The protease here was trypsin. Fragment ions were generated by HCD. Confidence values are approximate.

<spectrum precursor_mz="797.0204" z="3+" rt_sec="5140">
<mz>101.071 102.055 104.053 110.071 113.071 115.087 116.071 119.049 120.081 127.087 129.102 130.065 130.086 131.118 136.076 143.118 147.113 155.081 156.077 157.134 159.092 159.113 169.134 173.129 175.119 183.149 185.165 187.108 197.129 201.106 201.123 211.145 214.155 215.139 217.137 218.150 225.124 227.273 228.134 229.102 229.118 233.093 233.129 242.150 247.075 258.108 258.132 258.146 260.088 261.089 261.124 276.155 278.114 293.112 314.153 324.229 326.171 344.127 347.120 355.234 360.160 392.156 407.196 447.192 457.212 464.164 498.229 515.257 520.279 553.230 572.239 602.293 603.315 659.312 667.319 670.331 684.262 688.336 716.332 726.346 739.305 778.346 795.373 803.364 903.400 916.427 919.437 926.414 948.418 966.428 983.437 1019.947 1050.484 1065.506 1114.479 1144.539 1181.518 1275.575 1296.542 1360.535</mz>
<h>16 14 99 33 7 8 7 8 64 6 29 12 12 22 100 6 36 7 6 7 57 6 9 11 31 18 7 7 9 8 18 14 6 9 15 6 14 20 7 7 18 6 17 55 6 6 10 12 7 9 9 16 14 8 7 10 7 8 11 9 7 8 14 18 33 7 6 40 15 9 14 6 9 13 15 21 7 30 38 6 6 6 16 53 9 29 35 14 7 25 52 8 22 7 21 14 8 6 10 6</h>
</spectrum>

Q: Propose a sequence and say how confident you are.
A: {"LQLSMDPMLDMMGMQM(+15.99)LMEK": 0.99}

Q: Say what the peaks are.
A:
M immonium: 104.05
b_2: 242.15
y_8: 983.44
y_1: 147.11
y_8-CH4SO: 919.44
DPML internal: 457.21
b_6: 688.34
b_8: 916.43
y_1-H2O: 129.10
y_9-CH4SO: 1050.48
y_9: 1114.48
LSMD internal: 447.19
y_2: 276.16
y_6: 795.37
Q immonium: 101.07
y_4: 520.28
y_5: 667.32
b_10: 1144.54
b_2-NH3: 225.12
E immonium: 102.06
y_7: 926.41
y_3: 407.20
y_1-NH3: 130.09
y_2-H2O: 258.15
y_11-CH4SO: 1296.54
y_5-CH4SO: 603.32
b_3: 355.23
y_10-CH4SO: 1181.52
MDP internal: 344.13
MLD internal: 360.16
GMQM(+15.99) internal: 464.16
a_2: 214.16
y_11: 1360.54
y_6-NH3: 778.35
b_11: 1275.58

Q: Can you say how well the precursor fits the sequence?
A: theoretical_mz=797.0206; error=-0.3 ppm.

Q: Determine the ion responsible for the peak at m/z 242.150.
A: m/z 242.150 is identified as b_2, representing the first 2 residues (LQ), charge 1+.

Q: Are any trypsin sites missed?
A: The peptide contains none.